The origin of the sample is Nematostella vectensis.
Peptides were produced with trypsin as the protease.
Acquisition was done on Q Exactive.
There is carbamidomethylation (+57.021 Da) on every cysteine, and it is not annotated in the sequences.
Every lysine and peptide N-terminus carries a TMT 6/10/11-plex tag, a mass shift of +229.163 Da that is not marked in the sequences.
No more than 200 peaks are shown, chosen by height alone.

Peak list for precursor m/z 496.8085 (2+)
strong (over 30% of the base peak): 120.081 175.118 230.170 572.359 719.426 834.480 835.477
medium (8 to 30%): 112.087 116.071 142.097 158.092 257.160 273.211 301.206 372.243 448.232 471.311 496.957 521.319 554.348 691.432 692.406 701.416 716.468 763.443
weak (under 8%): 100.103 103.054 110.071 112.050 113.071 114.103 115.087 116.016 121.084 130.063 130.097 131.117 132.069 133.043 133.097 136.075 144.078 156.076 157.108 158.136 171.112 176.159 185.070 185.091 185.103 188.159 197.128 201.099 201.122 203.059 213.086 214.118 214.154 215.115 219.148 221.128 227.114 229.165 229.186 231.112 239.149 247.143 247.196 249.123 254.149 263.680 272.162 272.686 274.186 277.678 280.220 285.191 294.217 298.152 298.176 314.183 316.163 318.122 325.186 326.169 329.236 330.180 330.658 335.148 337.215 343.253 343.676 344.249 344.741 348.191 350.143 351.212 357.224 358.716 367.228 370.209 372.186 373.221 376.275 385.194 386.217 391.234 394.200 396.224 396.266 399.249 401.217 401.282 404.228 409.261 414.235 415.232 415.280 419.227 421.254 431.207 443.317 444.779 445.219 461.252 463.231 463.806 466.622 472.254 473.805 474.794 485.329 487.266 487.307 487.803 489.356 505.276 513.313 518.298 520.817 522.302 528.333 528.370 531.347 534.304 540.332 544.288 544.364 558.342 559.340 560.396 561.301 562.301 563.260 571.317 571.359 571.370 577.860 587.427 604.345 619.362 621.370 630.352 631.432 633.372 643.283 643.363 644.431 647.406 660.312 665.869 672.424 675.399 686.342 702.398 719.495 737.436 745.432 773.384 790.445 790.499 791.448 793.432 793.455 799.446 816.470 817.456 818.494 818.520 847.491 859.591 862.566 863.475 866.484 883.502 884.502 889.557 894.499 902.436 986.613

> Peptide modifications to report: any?
Negative.

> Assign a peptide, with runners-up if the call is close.
AAVTFVR
Reliability: 99%
Other possibilities: nothing close

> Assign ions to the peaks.
112.087 → R-NH3 immonium
120.081 → F immonium
121.084 → F immonium isotope
157.108 → y1-H2O
158.092 → y1-NH3
171.112 → internal AV
175.118 → y1
201.122 → internal VT
219.148 → internal FV-CO
221.128 → internal TF-CO
230.170 → cleaved tag
231.112 → internal TF-H2O
247.143 → internal FV
249.123 → internal TF
254.149 → internal AVT-H2O
257.160 → y2-NH3
272.162 → internal AVT
273.211 → a1
274.186 → y2
301.206 → b1
330.180 → internal VTF-H2O
344.249 → a2
348.191 → internal VTF
372.243 → b2
404.228 → y3-NH3
419.227 → internal AVTF
421.254 → y3
443.317 → a3
471.311 → b3
487.803 → parent-H2O^2+
505.276 → y4-NH3
522.302 → y4
544.364 → a4
554.348 → b4-H2O
572.359 → b4
604.345 → y5-NH3
621.370 → y5
691.432 → a5
692.406 → y6
701.416 → b5-H2O
719.426 → b5
790.499 → a6
818.494 → b6

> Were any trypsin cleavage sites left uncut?
Missed cleavages: none.

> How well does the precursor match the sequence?
Using the theoretical m/z of 496.8082, one obtains an error of +0.7 ppm.

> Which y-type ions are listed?
y1, y2, y3, y4, y5 and y6.

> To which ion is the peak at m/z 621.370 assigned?
Identity of m/z 621.370: y5 - the last 5 residues (VTFVR), charge 1+.